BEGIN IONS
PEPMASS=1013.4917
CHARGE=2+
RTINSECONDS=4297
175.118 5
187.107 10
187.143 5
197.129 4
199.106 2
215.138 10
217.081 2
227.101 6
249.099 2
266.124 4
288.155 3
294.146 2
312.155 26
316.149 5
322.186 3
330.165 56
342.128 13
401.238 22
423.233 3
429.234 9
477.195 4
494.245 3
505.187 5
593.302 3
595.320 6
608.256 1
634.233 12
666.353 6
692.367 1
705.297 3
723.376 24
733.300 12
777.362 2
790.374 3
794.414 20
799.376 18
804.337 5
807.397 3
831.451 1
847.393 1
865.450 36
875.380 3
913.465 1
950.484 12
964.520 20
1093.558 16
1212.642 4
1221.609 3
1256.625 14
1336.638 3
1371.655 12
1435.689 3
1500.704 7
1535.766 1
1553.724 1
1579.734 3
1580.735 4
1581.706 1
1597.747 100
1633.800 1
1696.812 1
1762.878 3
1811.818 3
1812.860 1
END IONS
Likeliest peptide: ITDVPEDYEVAAGATATFR
Match confidence: near certain
Formula: C89H136N22O32
Error: -0.1 ppm
Backbone bonds with an ion: 16 of 18
Residues whose order the peaks leave open: I1-T2, T15-A16
What each peak is: {"y15": 1597.747, "b3": 330.165, "y9": 865.450, "b3-18": 312.155, "y7": 723.376, "a4": 401.238, "y8": 794.414, "y10": 964.520, "y15^2+": 799.376, "y11": 1093.558, "y12": 1256.625, "int(PED)": 342.128, "int(PEDYE)": 634.233, "y13": 1371.655, "int(PEDYEV)": 733.300, "b2": 215.138, "b4": 429.234, "y14": 1500.704, "int(PE)": 227.101, "y5": 595.320, "y6": 666.353, "a2": 187.143, "y1": 175.118, "int(TDV)": 316.149, "b2-18": 197.129, "y15-18 isotope": 1580.735, "y15-18^2+": 790.374, "y3": 423.233, "y15-18": 1579.734, "y2": 322.186, "int(TD)": 217.081, "int(PE-28)": 199.106, "y16": 1696.812}

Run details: Species: Nasonia vitripennis. Protein cleavage by trypsin. MS/MS acquired on Q Exactive HF.